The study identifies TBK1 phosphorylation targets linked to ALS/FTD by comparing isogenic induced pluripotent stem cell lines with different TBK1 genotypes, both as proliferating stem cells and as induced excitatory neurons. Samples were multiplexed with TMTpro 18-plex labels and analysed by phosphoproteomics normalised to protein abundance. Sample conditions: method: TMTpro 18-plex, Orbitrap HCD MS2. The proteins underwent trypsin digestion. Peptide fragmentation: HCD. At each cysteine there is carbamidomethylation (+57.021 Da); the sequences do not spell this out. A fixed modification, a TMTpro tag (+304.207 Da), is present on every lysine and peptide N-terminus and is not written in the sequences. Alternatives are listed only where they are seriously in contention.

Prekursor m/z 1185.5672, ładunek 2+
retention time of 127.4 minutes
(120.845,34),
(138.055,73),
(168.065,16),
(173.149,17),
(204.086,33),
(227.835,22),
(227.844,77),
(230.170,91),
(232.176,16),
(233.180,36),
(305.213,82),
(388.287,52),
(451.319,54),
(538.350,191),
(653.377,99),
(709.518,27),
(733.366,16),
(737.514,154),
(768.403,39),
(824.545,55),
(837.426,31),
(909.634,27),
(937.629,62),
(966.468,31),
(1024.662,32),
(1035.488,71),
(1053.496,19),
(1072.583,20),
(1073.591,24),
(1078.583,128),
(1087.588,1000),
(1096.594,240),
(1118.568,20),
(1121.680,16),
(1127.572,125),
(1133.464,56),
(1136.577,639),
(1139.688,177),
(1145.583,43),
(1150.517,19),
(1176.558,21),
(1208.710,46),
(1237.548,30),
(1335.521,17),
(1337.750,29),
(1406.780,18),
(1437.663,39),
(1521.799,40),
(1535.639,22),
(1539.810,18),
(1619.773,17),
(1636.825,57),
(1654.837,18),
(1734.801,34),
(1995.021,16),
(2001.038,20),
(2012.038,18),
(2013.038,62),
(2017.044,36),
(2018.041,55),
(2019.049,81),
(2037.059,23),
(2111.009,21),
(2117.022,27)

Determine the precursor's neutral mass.
2369.120 Da = 2 × (m/z − 1.00728).

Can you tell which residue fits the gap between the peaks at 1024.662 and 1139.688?
Between the peaks lies a gap of 115.026, matching aspartate (D), for which the residue mass is 115.027.

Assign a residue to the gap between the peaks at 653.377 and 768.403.
With a residue mass of 115.027, aspartate (D) matches the gap of 115.026.

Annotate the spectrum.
{"451.319": "y_1", "538.350": "y_2", "653.377": "y_3", "768.403": "y_4", "737.514": "b_1", "824.545": "b_2", "937.629": "b_3", "1024.662": "b_4", "1139.688": "b_5", "837.426": "y_5-98", "966.468": "y_6-98", "1133.464": "y_7-98", "1335.521": "y_9-98", "1535.639": "y_11-98", "1121.680": "b_5-18", "1208.710": "b_6-98", "1337.750": "b_7-98", "1619.773": "b_9-98", "1734.801": "b_10-98", "709.518": "a_1", "909.634": "a_3", "1136.577": "parent-98^2", "1176.558": "parent-18^2", "305.213": "intact tag"}

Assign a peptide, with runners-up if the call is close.
KSLSDS[Phospho]ES[Phospho]DDSK (prob. 99%)

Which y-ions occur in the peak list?
y1, y2, y3 and y4.

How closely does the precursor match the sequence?
The error is -1.0 ppm relative to the theoretical m/z of 1185.5684.